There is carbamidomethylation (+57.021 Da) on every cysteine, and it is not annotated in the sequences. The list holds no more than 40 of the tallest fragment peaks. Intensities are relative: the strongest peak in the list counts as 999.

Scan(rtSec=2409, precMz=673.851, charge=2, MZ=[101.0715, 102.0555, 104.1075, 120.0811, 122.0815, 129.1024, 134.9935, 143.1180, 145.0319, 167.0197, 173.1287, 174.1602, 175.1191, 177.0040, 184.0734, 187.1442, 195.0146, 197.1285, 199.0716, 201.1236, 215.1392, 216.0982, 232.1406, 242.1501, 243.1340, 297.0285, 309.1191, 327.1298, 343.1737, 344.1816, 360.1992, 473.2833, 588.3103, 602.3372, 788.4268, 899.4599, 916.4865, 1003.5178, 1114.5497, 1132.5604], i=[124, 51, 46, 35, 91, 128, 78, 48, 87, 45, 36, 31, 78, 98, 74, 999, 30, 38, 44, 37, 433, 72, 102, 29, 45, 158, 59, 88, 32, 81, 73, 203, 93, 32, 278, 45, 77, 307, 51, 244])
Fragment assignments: 187.1442 a2; 215.1392 b2; 1003.5178 y9; 788.4268 y7; 1132.5604 y10; 473.2833 y4; 101.0715 Q immonium; 232.1406 y2; 588.3103 y5; 344.1816 b3; 175.1191 y1; 916.4865 y8; 360.1992 y3; 216.0982 int(SQ); 1114.5497 y10-H2O; 102.0555 E immonium; 899.4599 y8-NH3; 243.1340 int(LE); 197.1285 b2-H2O; 201.1236 int(LS); 173.1287 int(LS-CO); 343.1737 y3-NH3; 242.1501 int(QL)
Rank 1: TLESQLSDLQGR
Posterior probability: 99%
Modifications: none
Chemical formula: C55H95N17O22
Calculated monoisotopic mass: 1345.6838 Da
Backbone bonds with an ion: 9 of 11
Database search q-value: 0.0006

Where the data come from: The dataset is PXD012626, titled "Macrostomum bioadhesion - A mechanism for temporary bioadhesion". Organism of origin: Macrostomum lignano. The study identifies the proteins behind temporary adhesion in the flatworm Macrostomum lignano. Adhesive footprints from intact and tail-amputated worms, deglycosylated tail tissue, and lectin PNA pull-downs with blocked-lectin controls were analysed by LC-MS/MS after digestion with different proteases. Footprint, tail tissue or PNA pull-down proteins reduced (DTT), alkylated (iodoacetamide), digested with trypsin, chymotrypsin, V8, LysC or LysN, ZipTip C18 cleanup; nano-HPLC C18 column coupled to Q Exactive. Recorded for this sample: strain: DV1. The protein sample was treated with trypsin for digestion. The spectra come from Q Exactive, and fragmentation was by HCD.